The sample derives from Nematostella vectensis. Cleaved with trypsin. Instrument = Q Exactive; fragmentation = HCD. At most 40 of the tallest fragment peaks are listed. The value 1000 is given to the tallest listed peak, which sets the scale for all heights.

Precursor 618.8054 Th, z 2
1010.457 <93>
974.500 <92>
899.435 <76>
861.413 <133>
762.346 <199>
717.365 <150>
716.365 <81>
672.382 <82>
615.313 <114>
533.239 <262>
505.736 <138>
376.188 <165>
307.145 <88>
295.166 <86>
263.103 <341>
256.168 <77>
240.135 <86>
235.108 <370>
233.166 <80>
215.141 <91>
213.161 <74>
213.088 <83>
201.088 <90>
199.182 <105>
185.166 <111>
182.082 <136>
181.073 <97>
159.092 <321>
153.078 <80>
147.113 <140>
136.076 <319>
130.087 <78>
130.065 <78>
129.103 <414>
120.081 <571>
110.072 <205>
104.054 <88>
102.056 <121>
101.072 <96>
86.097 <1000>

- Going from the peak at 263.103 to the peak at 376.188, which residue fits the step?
  The difference is 113.085, which corresponds to leucine or isoleucine (L/I), residue mass 113.084.

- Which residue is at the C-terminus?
  K (lysine).

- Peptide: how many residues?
  Number of residues: 10.

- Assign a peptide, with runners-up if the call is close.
  #1 DFLVTQPEC(cam)K (high, 99%)

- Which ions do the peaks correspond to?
  147.113 (y1) | 307.145 (y2) | 533.239 (y4) | 762.346 (y6) | 861.413 (y7) | 974.500 (y8) | 263.103 (b2) | 376.188 (b3) | 129.103 (y1-H2O) | 130.087 (y1-NH3) | 235.108 (a2) | 185.166 (internal LV-CO) | 213.161 (internal LV) | 86.097 (immonium L/I) | 101.072 (immonium Q) | 102.056 (immonium E) | 120.081 (immonium F)